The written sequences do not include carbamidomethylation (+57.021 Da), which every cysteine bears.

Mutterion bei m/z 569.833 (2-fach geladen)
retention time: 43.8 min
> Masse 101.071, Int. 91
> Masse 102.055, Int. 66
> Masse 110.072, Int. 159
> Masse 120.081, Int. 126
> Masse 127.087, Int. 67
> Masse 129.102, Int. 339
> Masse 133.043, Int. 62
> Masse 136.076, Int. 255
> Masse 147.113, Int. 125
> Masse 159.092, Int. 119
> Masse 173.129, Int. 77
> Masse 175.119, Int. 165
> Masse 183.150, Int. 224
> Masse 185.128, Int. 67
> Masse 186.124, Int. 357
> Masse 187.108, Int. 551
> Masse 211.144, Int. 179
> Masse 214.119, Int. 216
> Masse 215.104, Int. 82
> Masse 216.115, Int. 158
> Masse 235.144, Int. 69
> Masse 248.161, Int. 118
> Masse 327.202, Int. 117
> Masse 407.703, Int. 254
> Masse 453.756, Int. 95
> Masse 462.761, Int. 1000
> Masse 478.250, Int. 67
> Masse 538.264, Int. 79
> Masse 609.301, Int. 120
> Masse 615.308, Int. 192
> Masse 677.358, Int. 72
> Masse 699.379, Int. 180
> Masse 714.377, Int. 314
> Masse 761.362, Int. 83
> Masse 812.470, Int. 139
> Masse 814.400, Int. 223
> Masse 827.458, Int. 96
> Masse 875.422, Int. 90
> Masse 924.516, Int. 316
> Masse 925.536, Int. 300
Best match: NVLLTSGHVAK
Probability: 90%
Modifications: none
Theoretical neutral mass: 1137.6506 Da
Explained intensity: 26%
Species: Mus musculus
Neutral mass: 1137.651 Da
Order taken from the database: N1-V2, T5-A10
Annotated peaks: 110.072 H immonium, 129.102 y1-H2O, 147.113 y1, 186.124 a2, 214.119 b2, 327.202 b3, 699.379 y7, 812.470 y8, 925.536 y9
Another precursor seems to contribute: DVPIVHTETK, 2+, precursor 569.81. Ions: 215.104 b2, 248.161 y2, 478.250 y4, 615.308 y5, 714.377 y6, 827.458 y7, 924.516 y8

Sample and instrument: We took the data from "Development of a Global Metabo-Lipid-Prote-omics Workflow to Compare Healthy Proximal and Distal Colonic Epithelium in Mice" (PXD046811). The sample under study is from Mus musculus. Conditions of this sample: genotype: wild type; health: healthy. The proteins were cleaved with trypsin. MS/MS on Q Exactive HF-X, fragmentation by HCD.